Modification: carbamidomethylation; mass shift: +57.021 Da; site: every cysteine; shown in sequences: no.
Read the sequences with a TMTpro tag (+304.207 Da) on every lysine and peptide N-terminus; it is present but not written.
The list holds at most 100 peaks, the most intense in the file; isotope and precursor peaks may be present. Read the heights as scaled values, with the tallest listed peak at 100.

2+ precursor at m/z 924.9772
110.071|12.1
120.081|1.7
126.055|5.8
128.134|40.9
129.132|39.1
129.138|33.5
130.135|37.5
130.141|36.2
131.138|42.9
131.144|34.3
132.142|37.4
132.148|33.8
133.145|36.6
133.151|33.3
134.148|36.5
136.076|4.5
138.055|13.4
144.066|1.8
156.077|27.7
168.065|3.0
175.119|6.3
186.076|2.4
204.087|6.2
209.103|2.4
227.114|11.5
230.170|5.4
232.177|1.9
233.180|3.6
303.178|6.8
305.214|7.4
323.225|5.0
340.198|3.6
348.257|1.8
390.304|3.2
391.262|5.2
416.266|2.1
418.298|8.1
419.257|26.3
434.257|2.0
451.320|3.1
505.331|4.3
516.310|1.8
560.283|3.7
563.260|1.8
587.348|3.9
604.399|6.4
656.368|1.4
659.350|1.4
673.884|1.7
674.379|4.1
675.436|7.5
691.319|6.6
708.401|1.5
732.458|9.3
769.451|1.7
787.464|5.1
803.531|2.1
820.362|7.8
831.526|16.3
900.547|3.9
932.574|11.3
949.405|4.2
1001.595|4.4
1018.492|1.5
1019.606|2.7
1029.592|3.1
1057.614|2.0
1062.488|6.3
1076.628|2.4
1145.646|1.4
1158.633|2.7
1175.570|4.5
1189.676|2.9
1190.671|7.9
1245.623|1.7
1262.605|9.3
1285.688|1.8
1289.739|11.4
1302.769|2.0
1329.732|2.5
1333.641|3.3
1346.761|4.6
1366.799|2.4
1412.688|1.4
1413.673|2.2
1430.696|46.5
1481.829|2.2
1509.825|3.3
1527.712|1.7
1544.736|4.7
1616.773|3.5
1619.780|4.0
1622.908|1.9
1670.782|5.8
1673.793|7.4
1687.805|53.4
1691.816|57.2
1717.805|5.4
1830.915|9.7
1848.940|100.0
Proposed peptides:
1) NPASLLEEQMEGAR: confident
Modified residues: only the fixed ones
Precursor error: +1.4 ppm
Bond coverage: 11 of 13
Protein: Rho guanine nucleotide exchange factor 11 (Arhgef11, F1LQS9)
Protein's organism: Rattus norvegicus
Observed mass: 1847.940 Da
Order not shown by the fragments: M10-E11, G12-A13
What each peak is: 128.134 (reporter ion), 129.132 (reporter ion), 129.138 (reporter ion), 130.135 (reporter ion), 130.141 (reporter ion), 131.138 (reporter ion), 131.144 (reporter ion), 132.142 (reporter ion), 132.148 (reporter ion), 133.145 (reporter ion), 133.151 (reporter ion), 134.148 (reporter ion), 175.119 (y1), 303.178 (y3), 305.214 (whole tag), 391.262 (a1), 419.257 (b1), 516.310 (b2), 563.260 (y5), 587.348 (b3), 656.368 (b4-H2O), 674.379 (b4), 691.319 (y6), 769.451 (b5-H2O), 787.464 (b5), 820.362 (y7), 900.547 (b6), 949.405 (y8), 1001.595 (a7), 1029.592 (b7), 1062.488 (y9), 1158.633 (b8), 1175.570 (y10), 1262.605 (y11), 1333.641 (y12), 1412.688 (y13-H2O), 1413.673 (y13-NH3), 1430.696 (y13), 1848.940 (parent)

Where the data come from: The material is from Rattus norvegicus. Conditions of this sample: material: hippocampus; time: aged (70 weeks old at start); tmt mix: ethanol gavage and water gavage rats; fraction: 19. Protein digestion was performed with trypsin. MS used: Q Exactive HF.